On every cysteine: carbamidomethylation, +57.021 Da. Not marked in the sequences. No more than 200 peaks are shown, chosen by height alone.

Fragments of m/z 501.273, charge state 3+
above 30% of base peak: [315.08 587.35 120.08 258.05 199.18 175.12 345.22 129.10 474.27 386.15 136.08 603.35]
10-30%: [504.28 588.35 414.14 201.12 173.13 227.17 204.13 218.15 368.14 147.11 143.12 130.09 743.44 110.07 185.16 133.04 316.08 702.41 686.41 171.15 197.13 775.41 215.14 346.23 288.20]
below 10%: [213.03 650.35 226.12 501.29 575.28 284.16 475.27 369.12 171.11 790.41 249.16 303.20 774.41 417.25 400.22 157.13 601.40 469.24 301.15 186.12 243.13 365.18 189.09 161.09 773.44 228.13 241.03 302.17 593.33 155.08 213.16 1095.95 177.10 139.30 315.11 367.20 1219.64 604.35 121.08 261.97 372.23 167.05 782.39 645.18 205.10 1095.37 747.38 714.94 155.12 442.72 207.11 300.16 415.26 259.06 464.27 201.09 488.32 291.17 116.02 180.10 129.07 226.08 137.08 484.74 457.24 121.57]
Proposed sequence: TSIICPGAVVSNVGK, 90%
Mods: only the fixed ones
Elemental formula: C64H112N18O21S
Matched intensity: 18%
Bonds covered: 12 of 14
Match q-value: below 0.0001
From protein: Dehydrogenase/reductase SDR family member 7 (TRIADDRAFT_30118, B3S6T5)
Residues: 223-237
Observed mass: 1500.797 Da
Marked peaks: 129.10 is y1-H2O; 603.35 is y6; 504.28 is y5; 204.13 is y2; 147.11 is y1; 130.09 is y1-NH3; 133.04 is C(cam) immonium; 702.41 is y7; 575.28 is b5; 284.16 is b3-H2O; 303.20 is y3; 417.25 is y4; 400.22 is y4-NH3; 186.12 is y2-H2O; 189.09 is b2; 161.09 is a2; 773.44 is y8; 302.17 is b3; 604.35 is y6+i; 782.39 is b8-H2O; 415.26 is b4; 464.27 is y10^2

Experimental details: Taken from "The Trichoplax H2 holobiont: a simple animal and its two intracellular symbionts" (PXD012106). Sample source (organism): Trichoplax sp. H2. Sample conditions: material: whole animals. Cleavage enzyme: trypsin. The spectra come from Q Exactive, and fragmentation was by HCD.